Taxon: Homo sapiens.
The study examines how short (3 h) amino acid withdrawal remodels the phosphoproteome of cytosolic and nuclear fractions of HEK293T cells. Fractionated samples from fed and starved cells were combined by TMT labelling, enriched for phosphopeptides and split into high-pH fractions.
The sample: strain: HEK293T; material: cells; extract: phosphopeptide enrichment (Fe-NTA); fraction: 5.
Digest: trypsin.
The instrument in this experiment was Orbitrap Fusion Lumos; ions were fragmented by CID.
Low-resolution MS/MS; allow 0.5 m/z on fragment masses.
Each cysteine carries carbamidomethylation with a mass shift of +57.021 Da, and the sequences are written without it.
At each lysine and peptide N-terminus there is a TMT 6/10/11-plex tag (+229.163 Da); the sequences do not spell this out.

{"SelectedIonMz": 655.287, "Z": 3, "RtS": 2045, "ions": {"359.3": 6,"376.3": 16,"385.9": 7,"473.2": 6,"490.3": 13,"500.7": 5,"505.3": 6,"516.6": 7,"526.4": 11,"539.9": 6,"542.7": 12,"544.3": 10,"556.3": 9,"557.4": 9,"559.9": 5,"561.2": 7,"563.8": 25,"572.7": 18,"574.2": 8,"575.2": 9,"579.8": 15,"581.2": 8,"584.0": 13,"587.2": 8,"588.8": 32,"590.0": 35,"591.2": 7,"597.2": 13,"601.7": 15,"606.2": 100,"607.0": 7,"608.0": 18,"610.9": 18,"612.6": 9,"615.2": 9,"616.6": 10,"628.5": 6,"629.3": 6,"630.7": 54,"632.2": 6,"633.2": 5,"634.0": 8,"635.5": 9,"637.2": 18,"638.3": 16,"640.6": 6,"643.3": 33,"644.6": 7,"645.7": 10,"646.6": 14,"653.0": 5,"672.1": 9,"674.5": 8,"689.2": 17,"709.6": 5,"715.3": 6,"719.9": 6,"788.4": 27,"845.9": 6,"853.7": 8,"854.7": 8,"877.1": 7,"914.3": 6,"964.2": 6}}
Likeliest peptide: LM(ox)PSNPDSGMYS(ph)PSR
Chance of being right: 80%
Alternative assignments: LM(ox)PSNPDSGMYSPS(ph)R [15%]
Protein match: AT-rich interactive domain-containing protein 1A (ARID1A, O14497)
Protein positions: 1309-1323
Organism: Homo sapiens
Observed mass: 1962.839 Da
Fragment annotation for the first candidate: y10++ at 588.8, b5+ at 788.4, b9-H2O++ at 563.8, b9++ at 572.7, y5+ or y12++ at 689.2, b2+ at 490.3, y4+ at 526.4, b8++ at 544.3, y11++ at 645.7, y5-NH3+ at 672.1, b4+ at 674.5, y5-H3PO4+ at 591.2, b11++ at 719.9, y3+ at 359.3, b7++ at 500.7